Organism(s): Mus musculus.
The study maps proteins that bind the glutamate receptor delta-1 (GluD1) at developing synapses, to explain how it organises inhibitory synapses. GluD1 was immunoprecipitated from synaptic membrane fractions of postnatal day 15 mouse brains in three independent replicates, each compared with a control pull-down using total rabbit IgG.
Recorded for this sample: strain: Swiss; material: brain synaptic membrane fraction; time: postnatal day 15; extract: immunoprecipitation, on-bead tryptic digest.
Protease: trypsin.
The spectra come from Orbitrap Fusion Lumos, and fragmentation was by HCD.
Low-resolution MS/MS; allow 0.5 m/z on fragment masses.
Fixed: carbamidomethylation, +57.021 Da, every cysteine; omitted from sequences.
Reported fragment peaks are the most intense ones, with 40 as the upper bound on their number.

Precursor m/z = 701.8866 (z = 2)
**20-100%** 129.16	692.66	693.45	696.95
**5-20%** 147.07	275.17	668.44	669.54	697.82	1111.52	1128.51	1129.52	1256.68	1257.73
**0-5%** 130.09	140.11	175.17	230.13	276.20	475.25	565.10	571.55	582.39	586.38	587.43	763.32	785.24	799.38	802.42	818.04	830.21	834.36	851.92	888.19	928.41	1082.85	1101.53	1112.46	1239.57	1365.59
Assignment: QTLNARDESIKK
Confidence: 90%
Lower-ranked matches: none
Elemental formula: C58H103N19O21; Monoisotopic mass: 1401.7576 Da; Intensity explained: 31%; Backbone bonds with an ion: 5 of 11; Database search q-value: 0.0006; Precursor neutral mass: 1401.759 Da
Marked peaks: 147.07 [y1], 275.17 [y2], 475.25 [y4], 230.13 [b2], 799.38 [b7], 928.41 [b8], 1128.51 [b10], 129.16 [y1-H2O], 586.38 [y5-H2O], 1111.52 [b10-NH3], 1239.57 [b11-NH3], 692.66 [parent-H2O++], 1112.46 [b10-NH3 M+1], 1129.52 [b10 M+1]